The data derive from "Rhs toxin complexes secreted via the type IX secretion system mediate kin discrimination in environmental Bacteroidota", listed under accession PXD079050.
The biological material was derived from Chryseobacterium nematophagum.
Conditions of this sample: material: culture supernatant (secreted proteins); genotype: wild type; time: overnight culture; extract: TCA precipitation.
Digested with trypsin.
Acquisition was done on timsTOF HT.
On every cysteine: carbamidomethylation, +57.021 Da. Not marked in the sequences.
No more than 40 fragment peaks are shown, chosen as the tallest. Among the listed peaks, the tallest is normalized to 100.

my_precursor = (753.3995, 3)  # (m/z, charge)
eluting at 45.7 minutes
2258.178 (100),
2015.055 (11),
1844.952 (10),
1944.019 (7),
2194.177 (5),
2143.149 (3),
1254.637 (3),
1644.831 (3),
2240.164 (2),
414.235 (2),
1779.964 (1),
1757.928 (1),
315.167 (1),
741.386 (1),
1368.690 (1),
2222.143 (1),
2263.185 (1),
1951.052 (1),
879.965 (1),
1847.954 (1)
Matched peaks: y11 1254.637 | y12 +N 1368.690 | y13^2 +L 741.386 | y14 +Y 1644.831 | y15 +I 1757.928 | y16 +S 1844.952 | y17 +V 1944.019 | y18 +A 2015.055 | y19 +K 2143.149 | b3 +DKA 315.167 | b4 +V 414.235 | y18-CH4SO 1951.052 | precursor 2258.178
Proposed peptide: DKAVSIYLNPTKDAM(+15.99)TIFSK - 90%
Modified residues: oxidation on M15 | Precursor error: +4.5 ppm | Backbone bonds with an ion: 9 of 19 | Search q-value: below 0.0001 | Taxon: Chryseobacterium nematophagum